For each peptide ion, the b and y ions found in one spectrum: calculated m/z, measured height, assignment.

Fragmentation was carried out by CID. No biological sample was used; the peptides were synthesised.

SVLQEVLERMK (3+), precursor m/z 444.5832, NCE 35
147.1128 1 y1
187.1077 5 b2
217.6308 1 y3^2+
278.1533 1 y2
282.1521 1 y4^2+
300.1918 1 b3
338.6942 1 y5^2+
388.2284 1 y6^2+
428.2504 1 b4
434.2544 1 y3
452.7497 1 y7^2+
516.7789 6 y8^2+
527.7982 1 b9^2+
557.2930 1 b5
563.2970 1 y4
573.3210 100 y9^2+
593.3184 1 b10^2+
622.8552 1 y10^2+
656.3614 1 b6
676.3810 1 y5
769.4454 1 b7
775.4495 1 y6
898.4880 1 b8
904.4921 1 y7
1054.5891 1 b9

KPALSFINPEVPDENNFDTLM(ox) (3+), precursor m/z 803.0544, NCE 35
226.1550 1 b2
249.1577 1 b5^2+
279.1373 4 y2
297.1921 1 b3
379.2340 1 b7^2+
380.1850 2 y3
410.2762 5 b4
436.2554 4 b8^2+
495.2119 4 y4
497.3082 3 b5
549.3031 15 b10^2+
598.8373 100 b11^2+
642.2803 3 y5
644.3766 5 b6
647.3637 7 b12^2+
756.3232 7 y6
757.4607 19 b7
769.3985 14 b14^2+
826.4199 5 b15^2+
870.3662 5 y7
871.5036 28 b8
883.4414 5 b16^2+
956.9756 6 b17^2+
968.5564 2 b9
999.4088 3 y8
1014.4891 10 b18^2+
1065.0129 7 b19^2+
1097.5990 6 b10
1114.4358 4 y9
1121.5549 61 b20^2+
1196.6674 20 b11
1211.4885 75 y10
1293.7201 2 b12
1310.5569 5 y11
1439.5995 4 y12
1536.6522 3 y13
1537.7897 1 b14
1650.6952 1 y14

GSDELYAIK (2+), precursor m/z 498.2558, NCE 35
145.0608 4 b2
147.1128 14 y1
260.0877 37 b3
260.1969 37 y2
304.1943 1 y5^2+
331.2340 53 y3
368.7156 1 y6^2+
389.1303 22 b4
426.2291 42 y7^2+
469.7451 11 y8^2+
494.2973 11 y4
502.2144 1 b5
607.3813 60 y5
665.2777 31 b6
736.3148 66 b7
736.4240 66 y6
849.3989 100 b8
851.4509 94 y7

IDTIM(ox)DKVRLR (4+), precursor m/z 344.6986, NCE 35
175.1190 1 y1
181.7957 1 y4^3+
222.6557 1 y3^2+
224.4940 1 y5^3+
229.1183 5 b2
262.8363 1 y6^3+
272.1899 1 y4^2+
288.2030 1 y2
311.8481 1 y7^3+
330.1660 1 b3
336.2374 2 y5^2+
349.5428 1 y8^3+
363.5305 1 b9^3+
383.2254 52 y9^3+
393.7509 1 y6^2+
417.2073 1 b7^2+
421.5677 100 y10^3+
443.2500 1 b4
444.3041 1 y3
467.2686 4 y7^2+
523.8106 2 y8^2+
544.7921 1 b9^2+
574.3344 1 y9^2+
601.3341 1 b10^2+
631.8479 1 y10^2+
671.4675 1 y5
705.3124 1 b6

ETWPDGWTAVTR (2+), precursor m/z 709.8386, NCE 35
231.0975 1 b2
276.1666 12 y2
367.2032 1 y6^2+
375.2350 8 y3
417.1768 7 b3
446.2722 13 y4
453.2274 1 y8^2+
501.7538 86 y9^2+
514.2296 1 b4
547.3198 36 y5
594.7935 87 y10^2+
629.2566 2 b5
645.3173 2 y11^2+
686.2780 2 b6
733.3992 8 y6
790.4206 13 y7
872.3574 3 b7
905.4476 7 y8
973.4050 1 b8
1002.5003 100 y9
1044.4421 1 b9
1143.5105 2 b10
1188.5796 3 y10
1244.5582 1 b11
1289.6273 1 y11

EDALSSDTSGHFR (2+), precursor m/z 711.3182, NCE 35
245.0768 3 b2
316.1139 15 b3
322.1874 10 y2
352.6774 1 y6^2+
410.1908 1 y7^2+
429.1980 5 b4
453.7068 3 y8^2+
459.2463 6 y3
497.2229 15 y9^2+
516.2300 21 b5
516.2678 21 y4
553.7649 19 y10^2+
589.2834 48 y11^2+
603.2620 19 b6
603.2997 19 y5
624.2624 1 b12^2+
646.7969 6 y12^2+
704.3475 19 y6
718.2890 1 b7
819.3367 25 b8
819.3744 25 y7
906.3687 52 b9
906.4064 52 y8
963.3901 1 b10
993.4385 100 y9
1100.4491 9 b11
1106.5225 10 y10
1177.5596 2 y11
1247.5175 5 b12
1292.5865 1 y12

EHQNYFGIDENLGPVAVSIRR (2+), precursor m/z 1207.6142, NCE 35
395.1674 2 b3
444.3041 1 y3
509.2103 3 b4
531.3362 2 y4
534.3378 1 y10^2+
591.3593 1 y11^2+
617.2622 1 b10^2+
630.4045 1 y5
672.2736 8 b5
674.2836 1 b11^2+
701.4417 2 y6
713.3940 1 y13^2+
759.3364 1 b13^2+
798.4468 3 y15^2+
800.5101 1 y7
819.3420 11 b6
857.3970 1 b15^2+
871.9810 4 y16^2+
876.3635 5 b7
892.9156 1 b16^2+
897.5629 3 y8
942.4498 1 b17^2+
953.5127 10 y17^2+
954.5844 8 y9
985.9658 1 b18^2+
989.4476 12 b8
1042.5078 1 b19^2+
1067.6683 7 y10
1104.4745 43 b9
1120.5583 4 b20^2+
1181.7113 32 y11
1233.5171 8 b10
1310.7539 100 y12
1347.5601 2 b11
1425.7809 4 y13
1460.6440 3 b12
1517.6655 3 b13
1538.8649 1 y14
1595.8864 3 y15
1713.7867 1 b15
1742.9548 2 y16
1784.8239 1 b16
1883.8922 1 b17
1906.0181 1 y17

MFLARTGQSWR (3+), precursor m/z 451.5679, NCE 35
175.1190 1 y1
181.1028 1 y2^2+
224.6188 1 y3^2+
279.1162 11 b2
310.1729 1 b5^2+
317.1588 1 y5^2+
360.6967 1 b6^2+
361.1983 1 y2
367.6826 1 y6^2+
389.2074 1 b7^2+
392.2002 3 b3
445.7332 3 y7^2+
448.2303 1 y3
463.2374 1 b4
481.2518 12 y8^2+
496.7527 1 b9^2+
537.7938 100 y9^2+
576.2889 1 y4
589.7924 1 b10^2+
611.3280 42 y10^2+
619.3384 1 b5
633.3104 1 y5
720.3862 1 b6
734.3580 1 y6
777.4076 1 b7

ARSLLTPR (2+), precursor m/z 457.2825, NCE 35
175.1190 20 y1
228.1455 19 b2
243.6554 1 y4^2+
271.1765 1 b5^2+
272.1717 24 y2
315.1775 8 b3
321.7003 1 b6^2+
370.2267 3 b7^2+
373.2194 26 y3
421.7640 10 y7^2+
428.2616 8 b4
486.3035 30 y4
541.3456 28 b5
599.3875 35 y5
642.3933 79 b6
686.4196 100 y6
739.4461 10 b7

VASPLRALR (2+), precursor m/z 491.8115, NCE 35
171.1128 28 b2
175.1190 78 y1
258.1448 15 b3
258.1743 15 y4^2+
288.2030 12 y2
314.7163 2 y5^2+
348.2136 1 b7^2+
355.1976 78 b4
359.2401 40 y3
363.2427 77 y6^2+
404.7556 3 b8^2+
406.7587 85 y7^2+
442.2773 45 y8^2+
468.2816 14 b5
515.3412 5 y4
624.3828 18 b6
628.4253 4 y5
695.4199 16 b7
725.4781 13 y6
808.5040 100 b8
812.5101 10 y7
883.5472 3 y8

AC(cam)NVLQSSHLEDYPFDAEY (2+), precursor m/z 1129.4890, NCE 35
346.1180 1 b3
382.1609 1 y3
445.1864 1 b4
497.1878 1 y4
499.2296 1 b9^2+
558.2704 1 b5
620.2930 1 b11^2+
644.2562 1 y5
677.8065 1 b12^2+
686.3290 1 b6
741.3090 49 y6
743.3121 1 y12^2+
759.3381 1 b13^2+
773.3610 1 b7
807.8645 1 b14^2+
860.3931 1 b8
881.3987 2 b15^2+
904.3723 14 y7
907.3994 1 y15^2+
938.9122 7 b16^2+
956.9336 1 y16^2+
974.4307 15 b17^2+
997.4520 2 b9
1013.9551 1 y17^2+
1019.3993 4 y8
1038.9520 35 b18^2+
1110.5360 6 b10
1148.4419 1 y9
1239.5786 12 b11
1261.5259 1 y10
1354.6056 22 b12
1398.5848 1 y11
1485.6168 2 y12
1517.6689 100 b13
1572.6489 6 y13
1614.7217 1 b14
1700.7075 2 y14
1761.7900 5 b15
1813.7915 2 y15
1876.8170 3 b16
1912.8600 1 y16
1947.8541 2 b17